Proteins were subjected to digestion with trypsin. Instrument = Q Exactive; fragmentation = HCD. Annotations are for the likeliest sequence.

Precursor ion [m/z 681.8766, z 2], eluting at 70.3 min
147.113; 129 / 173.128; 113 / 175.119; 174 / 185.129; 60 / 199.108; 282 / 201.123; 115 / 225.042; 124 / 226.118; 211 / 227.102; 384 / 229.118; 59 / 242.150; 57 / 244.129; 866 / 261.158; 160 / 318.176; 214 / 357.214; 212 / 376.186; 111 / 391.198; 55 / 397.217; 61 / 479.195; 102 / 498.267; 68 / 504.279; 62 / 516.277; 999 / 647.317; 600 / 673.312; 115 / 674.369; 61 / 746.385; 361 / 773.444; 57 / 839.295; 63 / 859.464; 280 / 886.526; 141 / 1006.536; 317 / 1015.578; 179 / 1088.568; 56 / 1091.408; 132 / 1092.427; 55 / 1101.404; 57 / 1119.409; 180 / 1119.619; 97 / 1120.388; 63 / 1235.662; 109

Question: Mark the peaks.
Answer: 147.113 y1 +K; 261.158 y3 +GG; 318.176 y4 +G; 516.277 y6 +PT; 647.317 y7 +M; 746.385 y8 +V; 859.464 y9 +L; 1006.536 y10 +F; 1119.619 y11 +I; 244.129 b2 +KD; 357.214 b3 +I; 504.279 b4 +F; 498.267 y6-H2O; 226.118 b2-H2O; 227.102 b2-NH3; 199.108 int. PT; 201.123 int. DI-CO; 229.118 int. DI; 376.186 int. DIF

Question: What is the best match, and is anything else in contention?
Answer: KDIFLVMPTGGGK, probability 0.99

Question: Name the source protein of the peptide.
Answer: ATP-dependent DNA helicase Q1 (Recql, Q6AYJ1), residues 107 to 119 (shared; other genes: 1).

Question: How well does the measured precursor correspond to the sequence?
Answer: A theoretical m/z of 681.8761 puts the error at +0.7 ppm.

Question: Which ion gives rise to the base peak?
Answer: m/z 516.277 represents y6, namely the last 6 residues (PTGGGK), charge 1+.